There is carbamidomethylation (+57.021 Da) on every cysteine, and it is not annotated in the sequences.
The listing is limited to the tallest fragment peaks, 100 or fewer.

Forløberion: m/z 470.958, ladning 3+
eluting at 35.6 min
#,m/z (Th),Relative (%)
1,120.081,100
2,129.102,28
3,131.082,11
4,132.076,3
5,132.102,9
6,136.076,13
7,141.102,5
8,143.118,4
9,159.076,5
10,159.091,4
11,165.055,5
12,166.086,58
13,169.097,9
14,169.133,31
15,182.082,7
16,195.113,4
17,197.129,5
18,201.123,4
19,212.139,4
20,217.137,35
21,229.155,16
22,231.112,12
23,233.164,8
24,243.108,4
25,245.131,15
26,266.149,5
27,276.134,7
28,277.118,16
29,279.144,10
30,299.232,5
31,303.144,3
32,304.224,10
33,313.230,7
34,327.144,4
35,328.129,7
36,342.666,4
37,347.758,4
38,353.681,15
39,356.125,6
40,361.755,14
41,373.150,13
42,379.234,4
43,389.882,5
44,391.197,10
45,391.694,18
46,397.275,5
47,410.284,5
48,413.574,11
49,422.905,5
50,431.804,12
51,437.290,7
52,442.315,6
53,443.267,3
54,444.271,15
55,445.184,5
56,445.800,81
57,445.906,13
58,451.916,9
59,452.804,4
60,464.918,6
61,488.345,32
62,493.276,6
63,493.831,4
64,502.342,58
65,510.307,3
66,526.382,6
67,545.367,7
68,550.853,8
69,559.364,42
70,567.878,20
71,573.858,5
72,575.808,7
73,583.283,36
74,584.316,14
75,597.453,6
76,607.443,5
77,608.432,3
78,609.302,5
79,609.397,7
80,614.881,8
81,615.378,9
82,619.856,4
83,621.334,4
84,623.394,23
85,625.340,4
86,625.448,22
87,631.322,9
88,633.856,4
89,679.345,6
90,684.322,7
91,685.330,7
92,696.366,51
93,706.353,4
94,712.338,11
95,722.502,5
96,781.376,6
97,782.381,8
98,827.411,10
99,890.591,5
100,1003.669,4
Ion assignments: 166.086 -> y1 +F, 526.382 -> b4, 625.448 -> b5 +V, 313.230 -> b5(2+), 722.502 -> b6 +P, 361.755 -> b6(2+), 410.284 -> b7(2+) +P, 890.591 -> b8 +A, 445.800 -> b8(2+), 1003.669 -> b9 +I, 502.342 -> b9(2+), 559.364 -> b10(2+) +N, 623.394 -> b11(2+) +Q, 276.134 -> y2-H2O, 277.118 -> y2-NH3, 607.443 -> b5-H2O, 304.224 -> b5-H2O(2+), 437.290 -> b8-NH3(2+), 493.831 -> b9-NH3(2+), 550.853 -> b10-NH3(2+), 614.881 -> b11-NH3(2+), 597.453 -> a5, 266.149 -> internal PPA, 379.234 -> internal PPAI, 493.276 -> internal PPAIN, 621.334 -> internal PPAINQ, 120.081 -> immonium F, 615.378 -> b11-NH3(2+) 13C
Putative peptide: KRLKVPPAINQF (prob. 0.99)
Mods: none
Molecular formula: C66H111N19O15
Explained intensity: 43%
From protein: Large ribosomal subunit protein eL8 (RPL7A, P62424)
Protein positions: 72-83
Order not shown by the fragments: K1-K4

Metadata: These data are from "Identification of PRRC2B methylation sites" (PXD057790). The biological source of the sample is Homo sapiens. Recorded for this sample: strain: HEK 293T; extract: chymotrypsin digest. Cleavage enzyme: chymotrypsin. The fragmentation method was HCD, and the measurements were made on Q Exactive.